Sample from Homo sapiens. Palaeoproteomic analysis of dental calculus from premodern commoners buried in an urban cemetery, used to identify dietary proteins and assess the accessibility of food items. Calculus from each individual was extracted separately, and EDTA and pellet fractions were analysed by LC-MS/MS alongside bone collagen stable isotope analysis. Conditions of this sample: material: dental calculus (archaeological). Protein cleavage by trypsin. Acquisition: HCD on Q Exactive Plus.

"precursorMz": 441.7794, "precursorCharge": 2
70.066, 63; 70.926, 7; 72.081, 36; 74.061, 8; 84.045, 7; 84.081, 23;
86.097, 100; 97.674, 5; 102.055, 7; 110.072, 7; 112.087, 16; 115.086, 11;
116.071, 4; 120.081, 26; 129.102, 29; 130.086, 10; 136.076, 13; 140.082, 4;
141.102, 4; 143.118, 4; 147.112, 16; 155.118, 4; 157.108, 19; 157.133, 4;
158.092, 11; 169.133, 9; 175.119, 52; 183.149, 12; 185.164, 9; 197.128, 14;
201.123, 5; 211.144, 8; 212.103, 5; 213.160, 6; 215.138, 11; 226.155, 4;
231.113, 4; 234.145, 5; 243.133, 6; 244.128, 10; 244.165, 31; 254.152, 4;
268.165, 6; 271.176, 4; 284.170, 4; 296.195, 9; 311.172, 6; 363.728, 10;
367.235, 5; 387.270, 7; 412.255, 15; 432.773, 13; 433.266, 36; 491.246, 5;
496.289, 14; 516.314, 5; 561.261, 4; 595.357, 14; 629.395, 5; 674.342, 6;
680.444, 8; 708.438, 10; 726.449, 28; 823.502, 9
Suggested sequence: RPLQ[+0.9840]VLR
Confidence: near certain, 99%
Elemental formula: C39H71N13O10
Intensity explained: 59%
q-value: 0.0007
Protein: Cystatin-S (CST4, P01036)
Location: 66-72
Taxon: Homo sapiens
Residues whose order the peaks leave open: none
Assignments:
86.097 → imm. L/I
70.066 → imm. P
175.119 → y1+
72.081 → imm. V
433.266 → parent-NH3++
726.449 → y6+
157.108 → y1-H2O+
112.087 → imm. R-NH3
496.289 → b4+
595.357 → b5+
432.773 → parent-H2O++
183.149 → int. PL-CO
215.138 → int. LQ[+0.9840]-CO
158.092 → y1-NH3+
363.728 → y6++
708.438 → b6+
185.164 → int. VL-CO
211.144 → int. PL
680.444 → a6+
387.270 → y3+
213.160 → int. VL
243.133 → int. LQ[+0.9840]
516.314 → y4+
629.395 → y5+
271.176 → y2-NH3+